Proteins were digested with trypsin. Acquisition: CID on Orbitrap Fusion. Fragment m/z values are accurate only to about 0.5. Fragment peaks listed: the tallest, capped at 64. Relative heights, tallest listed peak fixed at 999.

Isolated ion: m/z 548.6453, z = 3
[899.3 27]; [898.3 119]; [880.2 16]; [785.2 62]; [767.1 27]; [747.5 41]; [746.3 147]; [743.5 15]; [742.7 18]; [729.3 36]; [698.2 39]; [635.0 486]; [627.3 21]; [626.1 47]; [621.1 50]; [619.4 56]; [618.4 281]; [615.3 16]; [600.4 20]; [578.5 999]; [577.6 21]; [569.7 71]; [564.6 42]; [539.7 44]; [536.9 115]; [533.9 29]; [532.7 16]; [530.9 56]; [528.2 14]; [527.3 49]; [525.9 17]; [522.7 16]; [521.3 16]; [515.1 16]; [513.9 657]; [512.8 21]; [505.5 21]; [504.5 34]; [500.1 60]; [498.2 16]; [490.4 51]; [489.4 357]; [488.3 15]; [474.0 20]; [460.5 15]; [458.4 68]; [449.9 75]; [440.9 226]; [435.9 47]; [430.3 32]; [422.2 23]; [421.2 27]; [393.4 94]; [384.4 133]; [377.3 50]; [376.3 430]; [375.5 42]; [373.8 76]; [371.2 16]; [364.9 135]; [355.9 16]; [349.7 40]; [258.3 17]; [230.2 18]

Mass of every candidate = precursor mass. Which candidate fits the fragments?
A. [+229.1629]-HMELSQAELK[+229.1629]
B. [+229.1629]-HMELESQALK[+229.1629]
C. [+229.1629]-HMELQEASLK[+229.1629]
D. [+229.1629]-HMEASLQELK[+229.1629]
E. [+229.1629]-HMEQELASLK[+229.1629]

It's D: [+229.1629]-HMEASLQELK[+229.1629].

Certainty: 0.99
Fragment assignments: 376.3 = y1 | 377.3 = y1 iso1 | 384.4 = b5-H2O++ | 393.4 = b5++ | 430.3 = y5++ | 440.9 = b6-H2O++ | 449.9 = b6++ | 489.4 = y2 | 490.4 = y2 iso1 | 513.9 = b7++ | 578.5 = b8++ | 600.4 = y3-H2O | 618.4 = y3 | 619.4 = y3 iso1 | 635.0 = b9++ | 698.2 = b4 | 746.3 = y4 | 747.5 = y4 iso1 | 785.2 = b5 | 898.3 = b6 | 899.3 = b6 iso1